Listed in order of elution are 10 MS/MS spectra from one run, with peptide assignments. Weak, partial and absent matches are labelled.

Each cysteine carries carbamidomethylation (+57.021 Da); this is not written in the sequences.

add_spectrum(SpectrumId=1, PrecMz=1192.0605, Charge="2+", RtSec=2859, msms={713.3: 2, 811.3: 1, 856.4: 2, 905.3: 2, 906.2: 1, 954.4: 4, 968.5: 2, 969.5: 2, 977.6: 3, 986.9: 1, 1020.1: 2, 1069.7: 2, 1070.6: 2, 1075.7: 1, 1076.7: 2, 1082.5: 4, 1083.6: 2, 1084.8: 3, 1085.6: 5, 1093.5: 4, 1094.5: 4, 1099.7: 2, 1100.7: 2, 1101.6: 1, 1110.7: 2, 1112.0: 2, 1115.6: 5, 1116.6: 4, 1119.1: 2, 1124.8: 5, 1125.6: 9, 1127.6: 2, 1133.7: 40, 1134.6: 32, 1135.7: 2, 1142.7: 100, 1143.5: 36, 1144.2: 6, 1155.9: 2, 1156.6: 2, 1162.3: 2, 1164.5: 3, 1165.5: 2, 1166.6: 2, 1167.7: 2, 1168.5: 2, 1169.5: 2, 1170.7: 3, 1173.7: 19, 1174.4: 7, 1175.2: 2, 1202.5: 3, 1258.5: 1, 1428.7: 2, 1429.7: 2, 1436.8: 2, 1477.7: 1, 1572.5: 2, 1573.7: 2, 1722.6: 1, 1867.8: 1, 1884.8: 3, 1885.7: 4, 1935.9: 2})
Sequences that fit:
1. DKTESVTSGPLSPEGSPSKS(+79.97)PSK via the M+1 peak - 75%
2. DKTESVTSGPLSPEGSPSKSPS(+79.97)K via the M+1 peak - 10%
3. DKTESVTSGPLSPEGSPS(+79.97)KSPSK via the M+1 peak - 5%
Same sequence; the site is what is uncertain.
Protein's organism: Mus musculus; Observed mass: 2382.106 Da (M+1 peak)
Peak annotations (first sequence):
m/z 1142.7: p-H3PO4++
m/z 1133.7: y22++
m/z 1115.6: b11
m/z 1116.6: b11 isotope
m/z 1885.7: b19 isotope
m/z 1082.5: y11-H3PO4
m/z 954.4: y9
m/z 977.6: b20-H3PO4++
m/z 1884.8: b19
m/z 1202.5: b12
m/z 1069.7: b22-H3PO4++
m/z 1428.7: b14
m/z 713.3: y6
m/z 1429.7: b14 isotope
m/z 856.4: y9-H3PO4
m/z 1436.8: y15-H3PO4

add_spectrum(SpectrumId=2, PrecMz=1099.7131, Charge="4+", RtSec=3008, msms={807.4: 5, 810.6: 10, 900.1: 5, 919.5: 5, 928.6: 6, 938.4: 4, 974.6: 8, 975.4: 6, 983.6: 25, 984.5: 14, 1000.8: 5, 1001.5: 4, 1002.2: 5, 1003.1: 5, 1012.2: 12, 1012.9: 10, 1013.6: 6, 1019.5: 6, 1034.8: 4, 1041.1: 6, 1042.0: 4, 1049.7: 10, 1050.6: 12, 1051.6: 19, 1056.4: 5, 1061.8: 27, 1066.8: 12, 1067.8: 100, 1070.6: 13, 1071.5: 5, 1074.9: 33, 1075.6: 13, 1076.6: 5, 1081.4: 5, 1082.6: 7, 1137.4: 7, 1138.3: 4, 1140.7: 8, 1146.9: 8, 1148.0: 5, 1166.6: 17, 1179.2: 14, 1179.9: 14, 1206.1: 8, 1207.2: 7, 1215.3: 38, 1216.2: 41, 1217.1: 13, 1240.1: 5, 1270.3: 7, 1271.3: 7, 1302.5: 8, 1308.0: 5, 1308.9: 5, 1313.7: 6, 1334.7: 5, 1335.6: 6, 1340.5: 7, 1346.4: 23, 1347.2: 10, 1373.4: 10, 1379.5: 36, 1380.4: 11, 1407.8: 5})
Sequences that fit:
1. MQVDQEEPHTEEQQQQPQT(+79.97)PAENKAESEEMETSQAGSK via the M+2 peak - 50%
2. MQVDQEEPHTEEQQQQPQTPAENKAES(+79.97)EEMETSQAGSK via the M+2 peak - 5%
Same sequence; the site is what is uncertain.
Observed mass: 4394.823 Da (M+2 peak)
Peak annotations (first sequence):
m/z 1215.3: y22++
m/z 1074.9: p-H3PO4++++
m/z 983.6: b16++
m/z 1166.6: y21++
m/z 1179.2: y31+++
m/z 1012.2: y19++
m/z 810.6: y22+++
m/z 1302.5: b33+++
m/z 807.4: y8

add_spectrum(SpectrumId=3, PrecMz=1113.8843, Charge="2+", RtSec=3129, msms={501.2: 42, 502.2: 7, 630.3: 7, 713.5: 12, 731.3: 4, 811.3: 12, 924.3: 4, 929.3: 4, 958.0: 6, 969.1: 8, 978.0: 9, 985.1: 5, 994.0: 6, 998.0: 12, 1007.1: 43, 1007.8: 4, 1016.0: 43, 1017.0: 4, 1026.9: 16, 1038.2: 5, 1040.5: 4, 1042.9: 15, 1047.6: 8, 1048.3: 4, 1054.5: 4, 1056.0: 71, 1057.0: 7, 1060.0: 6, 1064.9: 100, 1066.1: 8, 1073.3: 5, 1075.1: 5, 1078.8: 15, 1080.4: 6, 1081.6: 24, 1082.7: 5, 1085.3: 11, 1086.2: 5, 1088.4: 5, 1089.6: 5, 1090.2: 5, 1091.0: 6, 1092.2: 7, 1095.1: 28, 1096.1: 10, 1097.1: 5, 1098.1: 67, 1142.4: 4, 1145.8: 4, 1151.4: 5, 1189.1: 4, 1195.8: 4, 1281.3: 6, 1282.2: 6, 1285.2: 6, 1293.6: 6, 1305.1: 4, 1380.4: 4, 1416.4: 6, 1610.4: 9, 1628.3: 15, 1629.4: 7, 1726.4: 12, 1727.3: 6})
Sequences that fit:
1. SSPAYCT(+79.97)SS(+79.97)SDIT(+79.97)EPEQK - 15%
2. SSPAY(+79.97)CTSS(+79.97)SDIT(+79.97)EPEQK - 15%
3. SSPAYCT(+79.97)SSS(+79.97)DIT(+79.97)EPEQK - 15%
4. SSPAY(+79.97)CTSSS(+79.97)DIT(+79.97)EPEQK - 10%
Same sequence; the site is what is uncertain.
Observed mass: 2225.754 Da
Peak annotations (first sequence):
m/z 1064.9: p-H3PO4++
m/z 501.2: y4
m/z 1026.9: y16++
m/z 1628.3: b14-H3PO4
m/z 811.3: y6
m/z 713.5: y6-H3PO4
m/z 1726.4: b14
m/z 978.0: y16-H3PO4++
m/z 630.3: y5
m/z 502.2: y4 isotope
m/z 1629.4: b14-H3PO4 isotope
m/z 1293.6: y10
m/z 1727.3: b14 isotope
m/z 1416.4: b12
m/z 1285.2: b11-H2O
m/z 1073.3: a9
m/z 1090.2: b10-H3PO4
m/z 1380.4: y11
m/z 924.3: y7
m/z 929.3: y15-H3PO4++

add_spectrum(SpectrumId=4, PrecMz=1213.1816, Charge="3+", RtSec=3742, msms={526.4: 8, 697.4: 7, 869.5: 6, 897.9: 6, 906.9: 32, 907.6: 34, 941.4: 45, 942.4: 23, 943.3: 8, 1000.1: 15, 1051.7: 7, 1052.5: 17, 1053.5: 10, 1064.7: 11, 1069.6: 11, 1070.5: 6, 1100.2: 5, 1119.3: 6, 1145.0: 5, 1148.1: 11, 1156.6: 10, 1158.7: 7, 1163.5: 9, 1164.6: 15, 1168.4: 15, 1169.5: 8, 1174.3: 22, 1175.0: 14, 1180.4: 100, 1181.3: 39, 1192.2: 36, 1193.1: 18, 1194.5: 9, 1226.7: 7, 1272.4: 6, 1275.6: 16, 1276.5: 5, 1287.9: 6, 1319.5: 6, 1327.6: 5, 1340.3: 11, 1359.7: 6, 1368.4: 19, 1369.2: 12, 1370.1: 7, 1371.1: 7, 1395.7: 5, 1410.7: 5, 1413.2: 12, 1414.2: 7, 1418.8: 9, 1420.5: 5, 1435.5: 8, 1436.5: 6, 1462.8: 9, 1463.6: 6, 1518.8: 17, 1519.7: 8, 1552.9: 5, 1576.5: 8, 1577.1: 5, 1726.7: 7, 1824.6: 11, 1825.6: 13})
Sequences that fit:
1. GQNGEDLSTGGAS(+79.97)PSAEGEPMSESLVQPGHDSEATK via the M+1 peak - 85%
Elemental formula: C143H227N42O65PS; Protein's organism: Mus musculus; Observed mass: 3636.523 Da (M+1 peak)
Peak annotations:
m/z 1180.4: p-H3PO4+++
m/z 941.4: y9
m/z 1192.2: y23++
m/z 906.9: y17++
m/z 942.4: y9 isotope
m/z 1368.4: y27++ or y13
m/z 1518.8: y30++
m/z 1052.5: y10-NH3
m/z 1275.6: y24++ or b26-H2O++
m/z 1000.1: y19++
m/z 1168.4: y11
m/z 1825.6: b19 isotope
m/z 1413.2: y29-H3PO4++
m/z 1069.6: y10
m/z 1064.7: y20++
m/z 1824.6: b19
m/z 1053.5: y10-NH3 isotope
m/z 1156.6: b13-H3PO4
m/z 1418.8: y28++
m/z 1420.5: b15-H2O
m/z 1100.2: y21++

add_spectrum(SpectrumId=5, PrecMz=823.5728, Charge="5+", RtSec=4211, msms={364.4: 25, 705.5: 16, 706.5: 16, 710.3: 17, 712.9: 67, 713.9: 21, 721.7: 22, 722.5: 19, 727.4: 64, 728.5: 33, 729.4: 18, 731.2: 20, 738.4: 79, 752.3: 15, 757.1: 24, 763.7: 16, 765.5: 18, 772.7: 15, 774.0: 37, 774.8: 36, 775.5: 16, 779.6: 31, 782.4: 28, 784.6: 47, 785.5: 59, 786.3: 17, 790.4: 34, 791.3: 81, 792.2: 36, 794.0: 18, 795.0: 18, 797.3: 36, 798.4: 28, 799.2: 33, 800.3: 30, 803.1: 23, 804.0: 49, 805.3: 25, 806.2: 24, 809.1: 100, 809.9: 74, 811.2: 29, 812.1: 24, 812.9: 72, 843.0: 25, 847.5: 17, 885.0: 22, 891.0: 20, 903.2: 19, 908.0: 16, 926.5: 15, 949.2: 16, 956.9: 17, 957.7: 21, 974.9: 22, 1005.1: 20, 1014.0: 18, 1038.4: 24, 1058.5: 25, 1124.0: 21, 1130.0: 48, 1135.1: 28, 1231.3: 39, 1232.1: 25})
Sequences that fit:
1. ESES(+79.97)EAKLDGETASDSESRAETAPLPTSVDDTPEVLNR via the M+1 peak - 15%
2. ES(+79.97)ESEAKLDGETASDSESRAETAPLPTSVDDTPEVLNR via the M+1 peak - 15%
3. ESESEAKLDGETAS(+79.97)DSESRAETAPLPTSVDDTPEVLNR via the M+1 peak - 5%
4. ESESEAKLDGETASDS(+79.97)ESRAETAPLPTSVDDTPEVLNR via the M+1 peak - 5%
Same sequence; the site is what is uncertain.
Observed mass: 4112.828 Da (M+1 peak)
Peak annotations (first sequence):
m/z 727.4: y6
m/z 804.0: p-H3PO4^5
m/z 1231.3: b23++
m/z 728.5: y6 isotope
m/z 1135.1: y21++
m/z 1058.5: y9
m/z 364.4: y6++
m/z 926.5: y8-NH3 or a8

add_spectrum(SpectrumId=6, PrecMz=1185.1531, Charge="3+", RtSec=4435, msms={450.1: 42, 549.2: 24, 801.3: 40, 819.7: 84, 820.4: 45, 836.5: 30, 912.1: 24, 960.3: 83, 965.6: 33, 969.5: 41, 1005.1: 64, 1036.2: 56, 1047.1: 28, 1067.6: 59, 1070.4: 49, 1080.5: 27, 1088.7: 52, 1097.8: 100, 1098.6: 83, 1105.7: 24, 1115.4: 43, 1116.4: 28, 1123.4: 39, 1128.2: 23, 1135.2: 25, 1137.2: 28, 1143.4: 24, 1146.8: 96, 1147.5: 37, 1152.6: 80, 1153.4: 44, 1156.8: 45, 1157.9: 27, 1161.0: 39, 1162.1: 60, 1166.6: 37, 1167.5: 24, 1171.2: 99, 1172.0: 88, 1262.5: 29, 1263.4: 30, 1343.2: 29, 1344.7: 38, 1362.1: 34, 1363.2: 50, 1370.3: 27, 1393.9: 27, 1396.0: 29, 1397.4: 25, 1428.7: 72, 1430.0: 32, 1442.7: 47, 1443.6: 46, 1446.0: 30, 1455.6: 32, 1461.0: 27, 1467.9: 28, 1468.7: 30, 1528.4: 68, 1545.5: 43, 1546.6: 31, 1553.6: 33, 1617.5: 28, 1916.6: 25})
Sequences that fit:
1. DNGGCQQDCVNTFGSYECQCRSGFVLHDNK via the M+1 peak - 30%
2. DN(+0.98)GGCQQDCVNTFGSYECQCRSGFVLHDNK - 10%
The 1 Da shift has two readings: isotope or deamidation.
Observed mass: 3552.437 Da (M+1 peak)
Peak annotations (first sequence):
m/z 1146.8: y29+++
m/z 1553.6: b14
m/z 1468.7: a13
m/z 1047.1: b18++
m/z 1461.0: y12 or y24++
m/z 1397.4: y23++

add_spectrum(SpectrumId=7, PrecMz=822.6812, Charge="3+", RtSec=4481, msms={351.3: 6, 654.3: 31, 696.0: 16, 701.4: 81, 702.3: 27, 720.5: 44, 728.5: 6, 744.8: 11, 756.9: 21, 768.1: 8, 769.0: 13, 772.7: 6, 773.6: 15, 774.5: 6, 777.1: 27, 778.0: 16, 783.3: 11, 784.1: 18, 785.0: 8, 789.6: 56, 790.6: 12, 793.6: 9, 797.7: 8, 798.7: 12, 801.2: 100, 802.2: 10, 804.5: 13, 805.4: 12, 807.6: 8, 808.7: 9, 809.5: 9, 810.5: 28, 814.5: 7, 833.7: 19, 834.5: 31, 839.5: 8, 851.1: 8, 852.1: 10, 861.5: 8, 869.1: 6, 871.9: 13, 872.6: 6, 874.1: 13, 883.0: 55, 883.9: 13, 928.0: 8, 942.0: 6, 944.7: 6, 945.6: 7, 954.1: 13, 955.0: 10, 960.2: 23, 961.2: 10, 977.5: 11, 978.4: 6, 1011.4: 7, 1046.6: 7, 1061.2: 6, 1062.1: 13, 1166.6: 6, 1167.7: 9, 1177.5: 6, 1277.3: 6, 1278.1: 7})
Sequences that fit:
1. HS(+79.97)SATESADS(+79.97)IEIYIPEAQTR via the M+1 peak - 15%
2. HSSATES(+79.97)ADS(+79.97)IEIYIPEAQTR via the M+1 peak - 15%
3. HSS(+79.97)ATESADS(+79.97)IEIYIPEAQTR via the M+1 peak - 15%
4. HSSAT(+79.97)ESADS(+79.97)IEIYIPEAQTR via the M+1 peak - 10%
Same sequence; the site is what is uncertain.
Observed mass: 2465.022 Da (M+1 peak)
Peak annotations (first sequence):
m/z 701.4: y6
m/z 789.6: p-H3PO4+++
m/z 883.0: b15++
m/z 702.3: y6 isotope
m/z 696.0: b13-H3PO4++
m/z 744.8: b13++
m/z 977.5: y8
m/z 851.1: b8
m/z 814.5: y7
m/z 1046.6: b19-H3PO4++
m/z 1277.3: b12-H3PO4
m/z 351.3: y6++
m/z 978.4: y8 isotope

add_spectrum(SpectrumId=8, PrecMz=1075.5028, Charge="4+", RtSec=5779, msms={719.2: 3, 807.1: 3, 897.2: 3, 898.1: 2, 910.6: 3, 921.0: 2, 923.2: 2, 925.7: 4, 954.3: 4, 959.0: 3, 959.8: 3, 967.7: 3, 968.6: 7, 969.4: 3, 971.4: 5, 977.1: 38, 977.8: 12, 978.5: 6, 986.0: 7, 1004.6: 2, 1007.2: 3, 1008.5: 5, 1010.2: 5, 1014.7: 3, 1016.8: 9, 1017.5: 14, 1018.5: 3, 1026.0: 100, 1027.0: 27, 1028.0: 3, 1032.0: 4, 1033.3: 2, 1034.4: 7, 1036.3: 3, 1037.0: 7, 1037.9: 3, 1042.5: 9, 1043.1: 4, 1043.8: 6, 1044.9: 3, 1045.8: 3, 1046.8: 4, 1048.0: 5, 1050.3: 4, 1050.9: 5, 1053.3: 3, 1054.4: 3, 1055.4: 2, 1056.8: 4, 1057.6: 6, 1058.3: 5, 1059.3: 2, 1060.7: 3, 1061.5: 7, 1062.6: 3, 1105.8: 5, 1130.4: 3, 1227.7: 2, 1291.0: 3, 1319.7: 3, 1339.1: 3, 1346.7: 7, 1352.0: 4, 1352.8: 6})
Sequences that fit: unidentified
Observed mass: 4297.982 Da

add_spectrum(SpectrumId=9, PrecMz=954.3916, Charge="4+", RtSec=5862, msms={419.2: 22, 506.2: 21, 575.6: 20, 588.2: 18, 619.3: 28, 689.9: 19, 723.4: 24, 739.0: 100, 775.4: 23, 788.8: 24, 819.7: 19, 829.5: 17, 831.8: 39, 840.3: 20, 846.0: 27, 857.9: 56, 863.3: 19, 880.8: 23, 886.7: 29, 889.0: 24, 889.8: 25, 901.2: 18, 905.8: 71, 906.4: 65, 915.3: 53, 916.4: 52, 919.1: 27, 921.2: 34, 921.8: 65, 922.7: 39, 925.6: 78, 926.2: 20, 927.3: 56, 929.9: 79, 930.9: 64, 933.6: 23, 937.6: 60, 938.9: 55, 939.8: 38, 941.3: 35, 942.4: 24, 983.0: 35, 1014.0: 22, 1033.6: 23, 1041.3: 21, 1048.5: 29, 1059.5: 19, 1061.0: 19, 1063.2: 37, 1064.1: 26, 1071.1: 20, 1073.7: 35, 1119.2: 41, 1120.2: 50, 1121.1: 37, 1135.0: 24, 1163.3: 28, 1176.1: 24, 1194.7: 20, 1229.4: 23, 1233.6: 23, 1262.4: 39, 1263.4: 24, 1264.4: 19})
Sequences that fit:
1. AEEEECENDGVGGSLLCSYGT(+79.97)PPDS(+79.97)PGNLLSFPR via the M+1 peak - 80%
2. AEEEECENDGVGGSLLCS(+79.97)YGTPPDS(+79.97)PGNLLSFPR via the M+1 peak - 5%
Same sequence; the site is what is uncertain.
Protein's organism: Mus musculus; Observed mass: 3813.537 Da (M+1 peak)
Peak annotations (first sequence):
m/z 739.0: y13++
m/z 929.9: p-H3PO4++++
m/z 925.6: b17++
m/z 857.9: y15++
m/z 1262.4: b11
m/z 1063.2: y18++
m/z 983.0: y17++
m/z 619.3: y5
m/z 1163.3: b10
m/z 1263.4: b11 isotope
m/z 1176.1: y20++
m/z 1014.0: y18-H3PO4++
m/z 419.2: y3
m/z 506.2: y4
m/z 588.2: b5
m/z 829.5: y7-NH3 or y14++

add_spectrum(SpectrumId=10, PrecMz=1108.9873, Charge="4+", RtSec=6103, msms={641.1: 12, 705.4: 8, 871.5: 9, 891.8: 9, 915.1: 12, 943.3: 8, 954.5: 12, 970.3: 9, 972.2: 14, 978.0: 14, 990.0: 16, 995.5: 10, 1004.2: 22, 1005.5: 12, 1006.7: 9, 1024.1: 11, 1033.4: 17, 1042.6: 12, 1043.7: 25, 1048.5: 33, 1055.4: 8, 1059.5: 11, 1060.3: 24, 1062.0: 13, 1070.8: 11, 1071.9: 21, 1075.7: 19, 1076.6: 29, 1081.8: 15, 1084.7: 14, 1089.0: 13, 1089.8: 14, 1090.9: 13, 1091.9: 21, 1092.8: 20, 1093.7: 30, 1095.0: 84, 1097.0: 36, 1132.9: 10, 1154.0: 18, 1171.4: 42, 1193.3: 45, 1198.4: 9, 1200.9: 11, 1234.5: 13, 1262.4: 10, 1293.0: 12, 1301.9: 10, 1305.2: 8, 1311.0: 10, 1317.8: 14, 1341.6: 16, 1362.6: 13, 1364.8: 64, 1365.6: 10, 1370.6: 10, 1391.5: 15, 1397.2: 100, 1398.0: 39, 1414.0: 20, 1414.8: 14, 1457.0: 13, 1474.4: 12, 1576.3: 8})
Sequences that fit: unidentified
Observed mass: 4431.920 Da

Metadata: Source species: Mus musculus. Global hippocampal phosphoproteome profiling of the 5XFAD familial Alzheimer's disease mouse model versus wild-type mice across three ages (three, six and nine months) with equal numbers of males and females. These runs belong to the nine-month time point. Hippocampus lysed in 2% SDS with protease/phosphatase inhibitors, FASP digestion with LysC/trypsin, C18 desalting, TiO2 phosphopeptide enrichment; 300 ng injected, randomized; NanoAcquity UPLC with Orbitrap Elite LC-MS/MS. Recorded for this sample: material: hippocampus; time: 9 months of age; extract: TiO2-enriched phosphopeptides. Digestion enzyme: trypsin. Mass spectrometer LTQ Orbitrap Elite, fragmentation CID. The fragment scans are low resolution (about ±0.5 m/z).